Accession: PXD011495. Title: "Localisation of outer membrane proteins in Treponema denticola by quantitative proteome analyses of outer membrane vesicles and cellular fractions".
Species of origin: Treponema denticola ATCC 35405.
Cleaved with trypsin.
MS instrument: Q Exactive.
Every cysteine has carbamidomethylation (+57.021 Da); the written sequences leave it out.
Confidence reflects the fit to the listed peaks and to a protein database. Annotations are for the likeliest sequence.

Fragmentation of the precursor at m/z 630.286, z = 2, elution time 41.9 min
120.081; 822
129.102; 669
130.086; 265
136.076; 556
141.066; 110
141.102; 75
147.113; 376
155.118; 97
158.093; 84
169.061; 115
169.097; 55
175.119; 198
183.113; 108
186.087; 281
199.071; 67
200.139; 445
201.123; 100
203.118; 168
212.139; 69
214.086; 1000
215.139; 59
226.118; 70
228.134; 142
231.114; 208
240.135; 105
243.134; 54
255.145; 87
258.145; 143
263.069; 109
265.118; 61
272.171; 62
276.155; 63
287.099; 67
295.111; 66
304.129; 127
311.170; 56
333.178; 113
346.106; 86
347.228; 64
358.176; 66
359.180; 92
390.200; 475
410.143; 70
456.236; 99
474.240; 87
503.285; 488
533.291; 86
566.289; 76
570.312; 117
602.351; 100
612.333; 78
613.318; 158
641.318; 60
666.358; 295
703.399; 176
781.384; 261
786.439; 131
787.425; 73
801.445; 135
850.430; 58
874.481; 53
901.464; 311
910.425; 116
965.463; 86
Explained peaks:
mz,ion
147.113,y1
276.155,y2
333.178,y3
390.200,y4
503.285,y5
602.351,y6
703.399,y7
850.430,y8
965.463,y9
295.111,b2
410.143,b3
129.102,y1-H2O
130.086,y1-NH3
258.145,y2-H2O
786.439,y8-CH4SO
901.464,y9-CH4SO
231.114,b2-CH4SO
228.134,internal LGG
120.081,immonium F
Candidates: {"FM[Oxidation]DM[Oxidation]TVLGGEK": "99%"}
PTMs: oxidation on M2 and oxidation on M4
Calculated mass: 1258.5574 Da
Bond coverage: 9 of 10
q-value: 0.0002
Protein match: Dicarboxylate transporter, periplasmic dicarboxylate-binding protein, putative (TDE_1020, Q73NY1)
Protein's organism: Treponema denticola
Measured neutral mass: 1258.557 Da
Order not fixed by the main ion series: F1-M2